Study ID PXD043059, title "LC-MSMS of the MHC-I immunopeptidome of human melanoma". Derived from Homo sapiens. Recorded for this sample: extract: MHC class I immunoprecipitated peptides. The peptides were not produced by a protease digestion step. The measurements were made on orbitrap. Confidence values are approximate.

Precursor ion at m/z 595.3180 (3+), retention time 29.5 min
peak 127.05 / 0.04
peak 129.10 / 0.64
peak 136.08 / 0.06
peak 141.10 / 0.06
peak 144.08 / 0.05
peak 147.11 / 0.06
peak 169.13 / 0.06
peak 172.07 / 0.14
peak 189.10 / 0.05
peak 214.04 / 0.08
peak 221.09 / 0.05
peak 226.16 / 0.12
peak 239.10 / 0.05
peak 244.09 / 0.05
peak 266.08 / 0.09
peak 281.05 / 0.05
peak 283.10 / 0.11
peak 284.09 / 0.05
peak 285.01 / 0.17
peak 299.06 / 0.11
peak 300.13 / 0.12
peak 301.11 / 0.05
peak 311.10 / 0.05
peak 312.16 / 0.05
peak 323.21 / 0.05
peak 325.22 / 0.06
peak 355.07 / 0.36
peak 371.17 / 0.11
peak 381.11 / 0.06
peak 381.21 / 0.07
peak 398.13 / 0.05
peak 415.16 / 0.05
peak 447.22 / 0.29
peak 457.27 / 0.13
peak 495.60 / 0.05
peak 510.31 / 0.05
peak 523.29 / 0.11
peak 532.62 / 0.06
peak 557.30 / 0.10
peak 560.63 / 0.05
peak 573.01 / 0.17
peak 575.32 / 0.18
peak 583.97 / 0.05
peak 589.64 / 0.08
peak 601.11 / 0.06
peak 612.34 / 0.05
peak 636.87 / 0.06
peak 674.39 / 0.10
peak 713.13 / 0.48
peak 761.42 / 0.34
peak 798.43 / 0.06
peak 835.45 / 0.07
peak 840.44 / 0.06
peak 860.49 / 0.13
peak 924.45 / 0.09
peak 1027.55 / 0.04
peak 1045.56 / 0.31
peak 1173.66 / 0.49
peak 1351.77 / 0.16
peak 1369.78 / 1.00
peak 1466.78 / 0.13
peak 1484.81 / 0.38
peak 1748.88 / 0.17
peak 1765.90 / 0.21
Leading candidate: NGQDPVKGQVSVKGQDK 0.99
Modified residues: none
Monoisotopic mass: 1782.9224 Da
Precursor mass error: +5.5 ppm
Intensity explained: 64%
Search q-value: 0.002
Protein match: Elafin (PI3, P19957)
Position in protein: 42-58
Species: Homo sapiens
Stretches of unproven order: G8-Q9, G14-D16
Peak annotations: 1369.78 y13 | 129.10 y1-H2O | 1173.66 y11 | 1484.81 y14 | 761.42 y7 | 1045.56 y10 | 447.22 y4 | 575.32 y5 | 1351.77 y13-H2O | 172.07 b2 | 1466.78 y14-H2O | 860.49 y8 | 300.13 b3 | 283.10 b3-NH3 | 523.29 y10^2 | 674.39 y6 | 557.30 y5-H2O | 924.45 b9 | 589.64 p-NH3^3 | 835.45 y16^2 | 381.21 y7^2 | 325.22 PVK internal | 798.43 y15-NH3^2 | 147.11 y1 | 636.87 y12^2 | 301.11 GQD internal | 510.31 PVKGQ internal | 495.60 y14^3 | 244.09 QD internal | 144.08 a2 | 312.16 DPV internal | 398.13 b4-NH3 | 415.16 b4 | 1027.55 y10-H2O